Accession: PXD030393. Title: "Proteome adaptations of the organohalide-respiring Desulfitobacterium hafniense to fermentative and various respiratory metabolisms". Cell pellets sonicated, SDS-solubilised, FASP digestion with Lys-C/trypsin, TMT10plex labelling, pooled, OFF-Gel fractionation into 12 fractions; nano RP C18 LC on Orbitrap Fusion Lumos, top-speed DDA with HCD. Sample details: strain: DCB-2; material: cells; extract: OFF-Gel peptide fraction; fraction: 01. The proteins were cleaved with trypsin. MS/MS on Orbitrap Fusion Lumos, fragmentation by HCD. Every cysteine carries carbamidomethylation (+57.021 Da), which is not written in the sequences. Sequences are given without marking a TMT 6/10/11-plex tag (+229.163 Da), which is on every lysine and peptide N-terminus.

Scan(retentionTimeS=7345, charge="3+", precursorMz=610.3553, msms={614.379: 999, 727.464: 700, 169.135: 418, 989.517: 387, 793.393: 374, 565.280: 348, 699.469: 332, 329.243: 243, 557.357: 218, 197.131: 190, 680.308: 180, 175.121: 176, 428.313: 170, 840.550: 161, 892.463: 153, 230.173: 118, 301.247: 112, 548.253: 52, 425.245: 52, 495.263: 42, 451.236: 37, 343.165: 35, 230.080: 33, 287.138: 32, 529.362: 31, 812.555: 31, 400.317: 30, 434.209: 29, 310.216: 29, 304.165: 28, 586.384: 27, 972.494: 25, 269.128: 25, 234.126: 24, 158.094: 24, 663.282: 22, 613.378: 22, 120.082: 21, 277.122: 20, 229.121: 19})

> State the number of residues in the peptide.
14 residues.

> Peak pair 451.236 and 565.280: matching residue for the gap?
The gap amounts to 114.044; the matching residue is asparagine (N) at residue mass 114.043.

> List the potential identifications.
VVEGLLPVLDNFER, firm

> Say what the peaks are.
imm. F 120.082, y1-NH3 158.094, int. PV-CO 169.135, y1 175.121, int. PV 197.131, int. VE 229.121, int. DN 230.080, whole tag 230.173, int. FE 277.122, y2-NH3 287.138, a1 301.247, y2 304.165, int. LPV 310.216, b1 329.243, int. LDN 343.165, a2 400.317, int. PVLD 425.245, b2 428.313, y3-NH3 434.209, y3 451.236, y8++ 495.263, a3 529.362, y4-NH3 548.253, b3 557.357, y4 565.280, a4 586.384, b4 614.379, y5-NH3 663.282, y5 680.308, a5 699.469, b5 727.464, y6 793.393, a6 812.555, b6 840.550, y7 892.463, y8-NH3 972.494, y8 989.517

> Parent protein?
Protein GrpE (grpE, B8FUN5), residues 111 to 124.

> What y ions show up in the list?
y1, y2, y3, y4, y5, y6, y7 and y8.

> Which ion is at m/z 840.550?
m/z 840.550 is labelled b6, which refers to the first 6 residues (VVEGLL), charge 1+.